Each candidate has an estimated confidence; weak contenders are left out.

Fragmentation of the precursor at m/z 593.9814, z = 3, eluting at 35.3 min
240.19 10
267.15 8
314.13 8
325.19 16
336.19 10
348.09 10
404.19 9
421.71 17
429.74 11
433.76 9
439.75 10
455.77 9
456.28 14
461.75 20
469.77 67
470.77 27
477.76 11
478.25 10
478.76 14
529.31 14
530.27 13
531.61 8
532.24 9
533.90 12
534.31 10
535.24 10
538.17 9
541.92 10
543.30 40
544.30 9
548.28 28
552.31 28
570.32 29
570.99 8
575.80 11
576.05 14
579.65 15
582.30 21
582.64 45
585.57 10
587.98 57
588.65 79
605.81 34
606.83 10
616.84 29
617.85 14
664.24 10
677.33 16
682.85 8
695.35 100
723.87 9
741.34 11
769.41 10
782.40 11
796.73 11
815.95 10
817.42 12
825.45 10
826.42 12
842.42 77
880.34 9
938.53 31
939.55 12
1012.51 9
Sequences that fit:
1. KKDPTPTGLFFTNWK [near certain]
Explained intensity: 52%; Bond coverage: 8 of 14; Order taken from the database: K2-T5, P6-T7, T12-W14
Marked peaks: {"548.28": "y(4)", "695.35": "y(5)", "842.42": "y(6)", "421.71": "y(6)++", "478.25": "y(7)++", "1012.51": "y(8)", "605.81": "y(10)++", "826.42": "y(14)++", "570.32": "b(5)", "825.45": "b(8)", "938.53": "b(9)", "469.77": "b(9)++", "543.30": "b(10)++", "616.84": "b(11)++", "817.42": "b(14)++", "530.27": "y(4)-H2O", "677.33": "y(5)-H2O", "552.31": "b(5)-H2O", "325.19": "b(6)-H2O++", "534.31": "b(10)-H2O++", "587.98": "precursor-H2O+++"}

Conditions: Species sampled: Flavobacterium sp. F52. Cultures harvested at mid-late growth, lysed by boiling in LDS buffer, single SDS-PAGE gel band excised, reduced/alkylated, trypsin digested; nanoLC-ESI-MS/MS on Orbitrap Fusion, 60 min gradient, 25 cm column; MaxQuant LFQ. The sample: strain: DSM2064 (UW101); material: whole cells; medium: minimal A medium with xyloglucan. enzyme=trypsin. The mass spectrometer used for acquisition was Orbitrap Fusion.